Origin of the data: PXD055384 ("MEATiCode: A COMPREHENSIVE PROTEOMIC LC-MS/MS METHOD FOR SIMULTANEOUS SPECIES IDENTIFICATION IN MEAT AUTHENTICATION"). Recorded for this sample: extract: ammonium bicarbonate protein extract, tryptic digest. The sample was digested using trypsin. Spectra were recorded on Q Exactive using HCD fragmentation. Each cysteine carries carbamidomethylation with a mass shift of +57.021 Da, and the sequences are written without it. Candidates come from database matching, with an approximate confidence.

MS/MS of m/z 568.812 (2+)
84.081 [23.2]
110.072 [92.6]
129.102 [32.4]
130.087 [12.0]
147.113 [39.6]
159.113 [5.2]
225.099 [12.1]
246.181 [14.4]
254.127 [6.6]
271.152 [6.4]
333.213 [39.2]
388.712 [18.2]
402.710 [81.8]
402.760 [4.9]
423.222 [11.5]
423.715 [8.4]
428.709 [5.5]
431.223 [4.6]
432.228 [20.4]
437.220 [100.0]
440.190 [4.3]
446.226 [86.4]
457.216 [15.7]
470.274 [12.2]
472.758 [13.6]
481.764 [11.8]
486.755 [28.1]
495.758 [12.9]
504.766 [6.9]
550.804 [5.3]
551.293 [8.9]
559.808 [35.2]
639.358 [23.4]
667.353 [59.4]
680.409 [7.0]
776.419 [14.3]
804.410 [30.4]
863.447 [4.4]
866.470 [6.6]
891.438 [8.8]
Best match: NRGEPIHSVK - 99%
Mods: none
Precursor neutral mass: 1135.609 Da
Residues whose order the peaks leave open: N1-R2, G3-E4, P5-I6
Fragment ions: 437.220 = b8-H2O++, 110.072 = H immonium, 446.226 = b8++, 402.710 = b7++, 667.353 = b6+, 147.113 = y1+, 333.213 = y3+, 559.808 = precursor-H2O++, 129.102 = y1-H2O+, 804.410 = b7+, 486.755 = b9-H2O++, 639.358 = a6+, 84.081 = K-NH3 immonium, 457.216 = b4+, 246.181 = y2+, 776.419 = a7+, 495.758 = b9++, 470.274 = y4+, 225.099 = HS internal, 130.087 = y1-NH3+, 891.438 = b8+, 680.409 = y6+, 254.127 = b2-NH3+, 866.470 = y8+, 271.152 = b2+, 863.447 = a8+, 440.190 = b4-NH3+